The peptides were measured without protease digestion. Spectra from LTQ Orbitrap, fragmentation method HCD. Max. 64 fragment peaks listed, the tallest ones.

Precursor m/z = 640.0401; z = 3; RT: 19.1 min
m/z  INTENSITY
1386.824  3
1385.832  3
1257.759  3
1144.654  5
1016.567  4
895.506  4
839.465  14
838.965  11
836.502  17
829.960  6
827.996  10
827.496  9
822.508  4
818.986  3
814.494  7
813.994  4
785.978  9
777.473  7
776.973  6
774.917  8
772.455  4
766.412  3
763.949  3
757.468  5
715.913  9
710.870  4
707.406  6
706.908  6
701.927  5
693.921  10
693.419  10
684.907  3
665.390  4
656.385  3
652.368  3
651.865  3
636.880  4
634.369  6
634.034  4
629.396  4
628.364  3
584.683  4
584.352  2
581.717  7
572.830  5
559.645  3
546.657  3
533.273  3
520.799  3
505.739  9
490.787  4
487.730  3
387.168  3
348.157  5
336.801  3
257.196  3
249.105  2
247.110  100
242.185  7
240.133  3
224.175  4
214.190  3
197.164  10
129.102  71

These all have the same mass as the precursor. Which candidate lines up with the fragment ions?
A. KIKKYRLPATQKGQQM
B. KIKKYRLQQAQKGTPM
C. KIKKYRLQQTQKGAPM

KIKKYRLQQAQKGTPM, candidate B.

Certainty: 99%
Assigned peaks:
mz,ion
214.19,a2
224.18,b2-H2O
242.19,b2
247.11,y2
257.20,internal KK
348.16,y3
387.17,y4-H2O
533.27,y5
559.65,y14(3+)
629.40,b10(2+)
634.03,p-H2O(3+)
634.37,p-H2O(3+)+i
684.91,b11-NH3(2+)
693.42,b11(2+)
693.92,b11(2+)+i
710.87,y12(2+)
757.47,b12(2+)
774.92,y13(2+)
776.97,b13-H2O(2+)
777.47,b13-H2O(2+)+i
785.98,b13(2+)
827.50,b14-H2O(2+)
828.00,b14-NH3(2+)
829.96,y14-H2O(2+)
836.50,b14(2+)
838.97,y14(2+)
839.47,y14(2+)+i
895.51,y15(2+)
1385.83,b11
1386.82,b11+i